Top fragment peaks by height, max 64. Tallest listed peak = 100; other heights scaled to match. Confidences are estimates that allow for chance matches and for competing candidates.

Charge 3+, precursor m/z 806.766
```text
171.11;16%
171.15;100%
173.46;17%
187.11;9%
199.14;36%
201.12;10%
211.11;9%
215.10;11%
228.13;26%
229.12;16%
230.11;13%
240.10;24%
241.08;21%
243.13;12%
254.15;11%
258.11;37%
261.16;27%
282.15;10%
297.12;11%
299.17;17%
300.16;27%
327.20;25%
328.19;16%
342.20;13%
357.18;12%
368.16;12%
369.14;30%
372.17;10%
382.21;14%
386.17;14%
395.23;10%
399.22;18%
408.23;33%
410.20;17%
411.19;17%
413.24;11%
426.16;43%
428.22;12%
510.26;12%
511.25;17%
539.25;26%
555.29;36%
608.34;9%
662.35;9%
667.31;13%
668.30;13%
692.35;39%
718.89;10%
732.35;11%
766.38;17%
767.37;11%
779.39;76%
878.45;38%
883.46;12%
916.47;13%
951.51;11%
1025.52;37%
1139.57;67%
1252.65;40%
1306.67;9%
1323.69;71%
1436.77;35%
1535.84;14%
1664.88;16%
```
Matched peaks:
- GI internal, 171.11
- a(2), 171.15
- y(2)-NH3, 187.11
- b(2), 199.14
- EV-CO internal, 201.12
- EV-H2O internal, 211.11
- VQ internal, 228.13
- EV internal, 229.12
- QE-CO internal, 230.11
- QE-H2O internal, 240.10
- IE internal, 243.13
- QE internal, 258.11
- y(3), 261.16
- GIE-H2O internal, 282.15
- QGI internal, 299.17
- GIE internal, 300.16
- b(3), 327.20
- IEV internal, 342.20
- VQE internal, 357.18
- QEQ-H2O internal, 368.16
- SHF internal, 372.17
- QEQ internal, 386.17
- GIEV internal, 399.22
- y(4), 408.23
- EVIA internal, 413.24
- EQGI internal, 428.22
- y(5), 555.29
- y(12)++, 662.35
- y(6), 692.35
- y(13)++, 718.89
- y(7), 779.39
- y(8), 878.45
- b(8), 883.46
- y(9), 1025.52
- y(10), 1139.57
- y(11), 1252.65
- y(12)-NH3, 1306.67
- y(12), 1323.69
- y(13), 1436.77
- y(14), 1535.84
- y(15), 1664.88
Rank 1: VVQEQGIEVIALNFVSHFFGGK
Estimated confidence: high, 99%
Modified residues: none; Cleavages seen: 15 of 21; Source protein: Thiamine biosynthesis protein (HMPREF0397_0208, D5RAH3); Residues: 22-43; Organism: Fusobacterium nucleatum; Precursor neutral mass: 2417.276 Da; Stretches of unproven order: E4-I7, G20-K22

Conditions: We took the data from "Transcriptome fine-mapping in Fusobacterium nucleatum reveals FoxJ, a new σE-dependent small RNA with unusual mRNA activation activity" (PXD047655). Sample source (organism): Fusobacterium nucleatum subsp. nucleatum ATCC 23726. Sample conditions: strain: ATCC 23726; material: cells; genome: NZ_CP028109.1. enzyme=trypsin. Peptides were fragmented with HCD and the spectra were recorded on Orbitrap Fusion.